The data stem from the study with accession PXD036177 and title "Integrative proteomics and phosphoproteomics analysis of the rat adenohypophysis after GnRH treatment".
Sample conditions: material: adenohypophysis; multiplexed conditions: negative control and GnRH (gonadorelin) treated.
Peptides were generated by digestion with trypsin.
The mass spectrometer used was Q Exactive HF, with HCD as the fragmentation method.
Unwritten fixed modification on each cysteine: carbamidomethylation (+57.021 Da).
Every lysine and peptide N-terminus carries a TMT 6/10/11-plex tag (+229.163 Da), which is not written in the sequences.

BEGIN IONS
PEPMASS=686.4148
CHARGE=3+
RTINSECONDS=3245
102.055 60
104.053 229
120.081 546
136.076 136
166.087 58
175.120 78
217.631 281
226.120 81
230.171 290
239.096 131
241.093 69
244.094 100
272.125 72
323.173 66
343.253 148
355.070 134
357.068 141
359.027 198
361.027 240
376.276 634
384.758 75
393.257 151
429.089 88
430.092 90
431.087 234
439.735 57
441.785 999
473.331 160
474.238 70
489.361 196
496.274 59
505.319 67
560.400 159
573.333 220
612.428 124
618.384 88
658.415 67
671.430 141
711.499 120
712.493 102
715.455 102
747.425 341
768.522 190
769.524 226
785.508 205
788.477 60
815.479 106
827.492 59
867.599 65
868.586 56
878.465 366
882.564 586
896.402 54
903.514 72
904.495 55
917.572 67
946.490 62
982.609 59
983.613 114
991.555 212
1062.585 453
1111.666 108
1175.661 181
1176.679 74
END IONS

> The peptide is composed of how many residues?
14 residues in total.

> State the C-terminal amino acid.
Lysine, written K.

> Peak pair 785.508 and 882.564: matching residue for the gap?
Taking the difference yields 97.056, in agreement with proline (P), residue mass 97.053.

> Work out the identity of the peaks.
102.055: imm(E)
104.053: imm(M)
120.081: imm(F)
226.120: int(PQ)
230.171: intact tag
323.173: int(PPQ)
376.276: y1
393.257: y5^2
441.785: y6^2
489.361: y2
560.400: y3
618.384: b3
671.430: y4-NH3
747.425: b4
785.508: y5
878.465: b5
882.564: y6
991.555: b6
1062.585: b7
1175.661: b8

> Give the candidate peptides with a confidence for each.
1. FLQEMLAIPPQAIK | secure

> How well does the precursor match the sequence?
Calculation gives m/z 686.4126, hence an error of +3.2 ppm.

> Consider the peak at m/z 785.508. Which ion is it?
Peak at m/z 785.508, assigned y5: the last 5 residues (PQAIK), charge 1+.